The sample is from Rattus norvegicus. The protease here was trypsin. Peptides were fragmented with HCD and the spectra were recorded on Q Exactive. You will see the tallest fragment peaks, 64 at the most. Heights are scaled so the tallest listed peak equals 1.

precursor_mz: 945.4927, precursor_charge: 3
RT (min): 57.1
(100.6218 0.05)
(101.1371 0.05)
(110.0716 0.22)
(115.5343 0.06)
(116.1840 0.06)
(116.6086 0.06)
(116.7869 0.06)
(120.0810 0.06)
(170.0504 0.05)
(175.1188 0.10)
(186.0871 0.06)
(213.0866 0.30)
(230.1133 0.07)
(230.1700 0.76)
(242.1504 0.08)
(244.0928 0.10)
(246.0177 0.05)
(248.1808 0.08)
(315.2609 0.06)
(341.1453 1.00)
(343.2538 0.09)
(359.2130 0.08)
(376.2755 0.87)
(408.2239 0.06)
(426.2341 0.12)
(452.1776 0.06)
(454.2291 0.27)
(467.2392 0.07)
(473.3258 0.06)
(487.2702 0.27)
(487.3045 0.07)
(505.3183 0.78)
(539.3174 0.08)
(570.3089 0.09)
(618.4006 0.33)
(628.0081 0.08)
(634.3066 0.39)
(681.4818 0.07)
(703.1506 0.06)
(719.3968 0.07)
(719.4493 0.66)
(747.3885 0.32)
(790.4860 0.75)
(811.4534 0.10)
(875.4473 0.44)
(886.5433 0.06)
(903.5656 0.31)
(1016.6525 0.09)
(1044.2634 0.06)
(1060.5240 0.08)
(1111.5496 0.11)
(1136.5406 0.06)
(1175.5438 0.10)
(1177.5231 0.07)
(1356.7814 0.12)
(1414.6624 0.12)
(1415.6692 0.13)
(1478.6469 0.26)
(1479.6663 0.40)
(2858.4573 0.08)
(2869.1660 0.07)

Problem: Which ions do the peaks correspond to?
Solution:
m/z 376.2755: y1
m/z 505.3183: y2
m/z 618.4006: y3
m/z 719.4493: y4
m/z 790.4860: y5
m/z 903.5656: y6
m/z 1016.6525: y7
m/z 1356.7814: y10
m/z 359.2130: b1
m/z 487.2702: b2
m/z 634.3066: b3
m/z 747.3885: b4
m/z 875.4473: b5
m/z 1060.5240: b7
m/z 1175.5438: b8
m/z 1478.6469: b11
m/z 487.3045: y2-H2O
m/z 886.5433: y6-NH3
m/z 570.3089: b3-CH4SO
m/z 811.4534: b5-CH4SO
m/z 1111.5496: b8-CH4SO
m/z 1414.6624: b11-CH4SO
m/z 719.3968: a4
m/z 186.0871: QG internal
m/z 213.0866: PD internal
m/z 242.1504: IQ internal
m/z 244.0928: QD internal
m/z 341.1453: PDQ internal
m/z 454.2291: PDQL internal
m/z 230.1700: intact tag
m/z 1415.6692: b11-CH4SO isotope

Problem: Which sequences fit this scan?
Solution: (tmt)-EQM(ox)IQGQDSSEPDQLLATLEK(tmt)
Assignment confidence: 0.99

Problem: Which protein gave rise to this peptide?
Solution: Protein phosphatase 6, regulatory subunit 1 (Ppp6r1, A0ABK0LTU6), residues 251 to 271.

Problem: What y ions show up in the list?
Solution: y1, y2, y3, y4, y5, y6, y7 and y10.

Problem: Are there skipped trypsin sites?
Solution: No.

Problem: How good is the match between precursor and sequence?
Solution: The deviation from the calculated m/z of 945.4880 is +5.0 ppm.